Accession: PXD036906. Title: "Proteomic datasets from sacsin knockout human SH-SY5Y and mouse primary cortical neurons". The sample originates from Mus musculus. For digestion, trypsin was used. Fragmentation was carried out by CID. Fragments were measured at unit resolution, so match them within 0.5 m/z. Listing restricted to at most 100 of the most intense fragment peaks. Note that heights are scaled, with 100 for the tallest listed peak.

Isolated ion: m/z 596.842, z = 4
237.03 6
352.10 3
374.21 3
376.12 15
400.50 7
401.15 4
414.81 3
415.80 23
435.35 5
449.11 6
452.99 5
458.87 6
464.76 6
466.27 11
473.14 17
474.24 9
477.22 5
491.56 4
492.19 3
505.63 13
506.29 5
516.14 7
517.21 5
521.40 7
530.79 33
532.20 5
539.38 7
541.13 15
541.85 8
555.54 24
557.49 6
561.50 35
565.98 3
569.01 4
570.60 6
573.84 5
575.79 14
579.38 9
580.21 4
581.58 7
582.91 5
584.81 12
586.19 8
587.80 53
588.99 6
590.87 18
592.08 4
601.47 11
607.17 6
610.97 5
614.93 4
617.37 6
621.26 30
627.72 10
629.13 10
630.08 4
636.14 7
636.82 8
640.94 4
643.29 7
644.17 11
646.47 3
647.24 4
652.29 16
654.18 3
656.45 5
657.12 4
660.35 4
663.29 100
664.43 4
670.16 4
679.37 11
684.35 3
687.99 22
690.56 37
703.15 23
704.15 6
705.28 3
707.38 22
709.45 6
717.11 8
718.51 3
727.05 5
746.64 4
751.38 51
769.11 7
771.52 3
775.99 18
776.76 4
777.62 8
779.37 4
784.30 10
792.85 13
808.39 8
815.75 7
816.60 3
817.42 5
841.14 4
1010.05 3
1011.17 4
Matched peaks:
y1	376.12
y3++	415.80
y4++	466.27
y5++	530.79
y7++	652.29
y8++	687.99
y10++	792.85
y11+++	561.50
b7++	541.13
b9++	663.29
Hits: {"(tmt)-YYFPPIANEETPK(tmt)K(tmt)": "very high, 99%"}
Matched intensity: 27%
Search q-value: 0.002
Protein: MAP7 domain-containing protein 2 (Map7d2, A2AG50)
Residues: 361-374
Organism: Mus musculus
Observed mass: 2383.339 Da